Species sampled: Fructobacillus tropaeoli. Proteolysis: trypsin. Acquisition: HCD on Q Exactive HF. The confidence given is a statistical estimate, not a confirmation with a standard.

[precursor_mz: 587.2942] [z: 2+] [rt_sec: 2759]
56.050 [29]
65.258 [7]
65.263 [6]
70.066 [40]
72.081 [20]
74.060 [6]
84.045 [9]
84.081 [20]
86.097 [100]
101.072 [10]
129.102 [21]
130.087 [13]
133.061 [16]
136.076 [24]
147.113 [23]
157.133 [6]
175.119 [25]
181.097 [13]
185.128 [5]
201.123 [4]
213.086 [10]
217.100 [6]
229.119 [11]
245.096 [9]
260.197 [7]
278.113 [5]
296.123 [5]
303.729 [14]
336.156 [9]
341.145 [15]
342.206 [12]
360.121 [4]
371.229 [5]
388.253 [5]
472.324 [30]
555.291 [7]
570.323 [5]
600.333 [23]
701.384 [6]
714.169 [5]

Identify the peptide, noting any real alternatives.
M[+15.9949]PDLTPDQIK (0.99)

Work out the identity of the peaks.
- y1, 147.113
- y2, 260.197
- y3, 388.253
- y5, 600.333
- y6, 701.384
- b2, 245.096
- b3, 360.121
- y1-18, 129.102
- y1-17, 130.087
- y3-17, 371.229
- b2-64, 181.097
- b3-64, 296.123
- a2, 217.100
- int DL-28, 201.123
- int PD, 213.086
- int DL, 229.119
- int PDQ, 341.145
- imm. P, 70.066
- imm. T, 74.060
- imm. Q-17, 84.045
- imm. K-17, 84.081
- imm. L/I, 86.097
- imm. Q, 101.072

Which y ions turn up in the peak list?
y1, y2, y3, y5 and y6.

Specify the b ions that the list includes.
b2 and b3.